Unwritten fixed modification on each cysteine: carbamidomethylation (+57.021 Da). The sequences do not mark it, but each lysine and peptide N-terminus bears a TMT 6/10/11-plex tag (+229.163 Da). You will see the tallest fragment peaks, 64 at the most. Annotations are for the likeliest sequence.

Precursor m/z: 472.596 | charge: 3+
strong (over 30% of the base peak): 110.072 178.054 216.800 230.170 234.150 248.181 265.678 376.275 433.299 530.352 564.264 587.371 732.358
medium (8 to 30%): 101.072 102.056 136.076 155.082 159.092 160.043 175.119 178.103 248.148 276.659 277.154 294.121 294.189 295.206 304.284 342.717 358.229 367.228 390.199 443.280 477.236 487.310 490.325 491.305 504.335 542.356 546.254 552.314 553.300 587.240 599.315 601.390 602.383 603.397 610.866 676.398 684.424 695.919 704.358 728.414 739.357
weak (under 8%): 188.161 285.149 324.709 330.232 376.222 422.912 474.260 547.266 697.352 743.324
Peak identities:
230.170	cleaved tag
265.678	y3++
294.189	y4++
342.717	y5++
376.275	y1
390.199	b1
433.299	y2
477.236	b2
530.352	y3
546.254	b3-H2O
564.264	b3
587.371	y4
684.424	y5
704.358	a5
732.358	b5
Best candidate: CSSPAPGPGK
Confidence in the match: 99%
Formula: C55[13C]8H104N14[15N]2O18S; Monoisotopic mass: 1414.7644 Da; Matched intensity: 40%; Backbone bonds with an ion: 8 of 9; Precursor neutral mass: 1414.766 Da; Stretches of unproven order: P4-A5

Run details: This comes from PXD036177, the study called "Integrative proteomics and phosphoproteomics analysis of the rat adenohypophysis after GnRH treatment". Derived from Rattus norvegicus. The digesting enzyme was trypsin. The peptide ions were fragmented by HCD; the mass spectrometer was Q Exactive HF.